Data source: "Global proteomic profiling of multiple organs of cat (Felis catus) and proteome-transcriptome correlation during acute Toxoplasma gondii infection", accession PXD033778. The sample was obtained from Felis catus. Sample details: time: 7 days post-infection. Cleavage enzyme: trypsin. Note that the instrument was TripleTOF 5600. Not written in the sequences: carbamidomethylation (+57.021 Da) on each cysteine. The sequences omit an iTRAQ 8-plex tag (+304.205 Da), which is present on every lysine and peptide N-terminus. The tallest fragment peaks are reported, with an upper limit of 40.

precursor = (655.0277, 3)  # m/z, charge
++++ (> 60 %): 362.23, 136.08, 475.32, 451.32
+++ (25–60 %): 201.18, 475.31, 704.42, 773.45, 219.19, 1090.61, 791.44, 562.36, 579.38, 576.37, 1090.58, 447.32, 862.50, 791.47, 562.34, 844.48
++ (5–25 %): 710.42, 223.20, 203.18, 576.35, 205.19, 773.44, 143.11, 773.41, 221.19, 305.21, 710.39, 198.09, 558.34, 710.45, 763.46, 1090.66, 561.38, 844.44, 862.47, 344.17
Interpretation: GITQSALDYMQK (confidence 99%)
Modified residues: only the fixed ones; Molecular formula: C72[13C]14H143N21[15N]2O26S; Bonds covered: 10 of 11; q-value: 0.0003; Organism: Felis catus; Order taken from the database: L7-D8
Assignments:
Imm-Y: 136.08
tag ion: 305.21
b1: 362.23
a2: 447.32
y1: 451.32
b2: 475.32
b3-H2O: 558.34
y2-NH3: 562.36
b3: 576.37
y2: 579.38
b4: 704.42
y3: 710.42
a5: 763.46
b5-H2O: 773.45
b5: 791.44
b6-H2O: 844.48
b6: 862.50
b8: 1090.61